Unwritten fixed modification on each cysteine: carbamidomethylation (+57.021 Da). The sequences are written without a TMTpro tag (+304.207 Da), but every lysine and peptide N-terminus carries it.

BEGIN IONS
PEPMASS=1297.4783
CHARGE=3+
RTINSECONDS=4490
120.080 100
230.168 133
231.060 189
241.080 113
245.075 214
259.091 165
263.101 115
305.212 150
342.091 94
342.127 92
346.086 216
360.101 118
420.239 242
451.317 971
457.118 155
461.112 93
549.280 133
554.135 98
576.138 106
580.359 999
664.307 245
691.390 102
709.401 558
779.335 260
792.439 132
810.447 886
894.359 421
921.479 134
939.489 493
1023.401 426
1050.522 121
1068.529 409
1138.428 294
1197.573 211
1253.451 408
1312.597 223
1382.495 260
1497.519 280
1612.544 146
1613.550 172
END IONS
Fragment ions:
ion	m/z
imm F	120.080
int DD	231.060
int EE-H2O	241.080
int ED	245.075
int EE	259.091
int DF	263.101
tag ion	305.212
int EDD-H2O	342.091
int DDD	346.086
int EDD	360.101
b1	420.239
y1	451.317
int DDDD	461.112
b2	549.280
y2	580.359
b3	664.307
y3-H2O	691.390
y3	709.401
b4	779.335
y4-H2O	792.439
y4	810.447
b5	894.359
y5-H2O	921.479
y5	939.489
b6	1023.401
y6-H2O	1050.522
y6	1068.529
b7	1138.428
y7	1197.573
b8	1253.451
y8	1312.597
b9	1382.495
b10	1497.519
b11	1612.544
b11 M+1	1613.550
What it could be:
  DEDDDEDDEDDEDDDDDDFDEEETEEK: 99%
Modified residues: only the fixed ones
Calculated monoisotopic mass: 3889.4234 Da

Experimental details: The sample: fraction: 1. Cleavage enzyme: trypsin. Peptide fragmentation: HCD.